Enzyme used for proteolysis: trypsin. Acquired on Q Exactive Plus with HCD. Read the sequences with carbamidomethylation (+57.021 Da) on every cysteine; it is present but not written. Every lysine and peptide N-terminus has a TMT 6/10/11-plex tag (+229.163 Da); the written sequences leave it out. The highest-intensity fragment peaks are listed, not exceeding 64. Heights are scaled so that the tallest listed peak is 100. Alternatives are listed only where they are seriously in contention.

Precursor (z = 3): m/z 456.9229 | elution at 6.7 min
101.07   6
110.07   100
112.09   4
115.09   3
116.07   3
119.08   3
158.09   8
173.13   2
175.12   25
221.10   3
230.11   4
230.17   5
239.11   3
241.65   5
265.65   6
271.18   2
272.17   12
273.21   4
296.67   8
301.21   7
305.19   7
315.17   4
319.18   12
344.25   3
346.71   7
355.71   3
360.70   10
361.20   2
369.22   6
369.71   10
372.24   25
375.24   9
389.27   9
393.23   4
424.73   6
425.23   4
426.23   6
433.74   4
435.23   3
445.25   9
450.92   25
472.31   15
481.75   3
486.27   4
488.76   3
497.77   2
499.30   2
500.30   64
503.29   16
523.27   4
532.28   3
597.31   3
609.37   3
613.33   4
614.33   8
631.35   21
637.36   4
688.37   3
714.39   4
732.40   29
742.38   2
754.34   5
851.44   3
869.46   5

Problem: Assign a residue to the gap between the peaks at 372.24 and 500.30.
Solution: Observed 128.06, residue mass 128.06, matched to glutamine (Q).

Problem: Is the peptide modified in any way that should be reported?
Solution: No, there is none to report.

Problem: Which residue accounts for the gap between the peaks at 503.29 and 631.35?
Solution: It works out to 128.06, which fits glutamine (Q) (residue mass 128.06).

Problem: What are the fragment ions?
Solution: y1+ = 175.12, y3+ = 375.24, y4+ = 503.29, y5+ = 631.35, y6+ = 732.40, y7+ = 869.46, y7++ = 435.23, b1+ = 301.21, b2+ = 372.24, b3+ = 500.30, b4+ = 637.36, b4++ = 319.18, b5++ = 369.71, b6++ = 433.74, b7++ = 497.77, y1-NH3+ = 158.09, y2-NH3+ = 271.18, y4-NH3+ = 486.27, y5-NH3+ = 614.33, y6-H2O+ = 714.39, y7-H2O+ = 851.44, y7-H2O++ = 426.23, b5-H2O++ = 360.70, b5-NH3++ = 361.20, b6-H2O++ = 424.73, b6-NH3++ = 425.23, b7-H2O++ = 488.76, b8-H2O++ = 532.28, a1+ = 273.21, a2+ = 344.25, a3+ = 472.31, a4+ = 609.37, parent-H2O+++ = 450.92, int HT-H2O = 221.10, int TQ = 230.11, int HT = 239.11, imm Q = 101.07, imm H = 110.07, imm R-NH3 = 112.09, intact tag = 230.17

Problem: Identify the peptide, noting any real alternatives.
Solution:
1. AAQHTQQSIR - 0.99

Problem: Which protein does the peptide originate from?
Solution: Cyclin-A2 (CCNA2, P43449), residues 364 to 373.

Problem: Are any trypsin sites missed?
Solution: No, none.

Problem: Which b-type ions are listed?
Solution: b1, b2, b3, b4, b5, b6 and b7.

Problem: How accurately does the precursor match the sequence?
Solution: Calc. m/z 456.9230, error -0.3 ppm.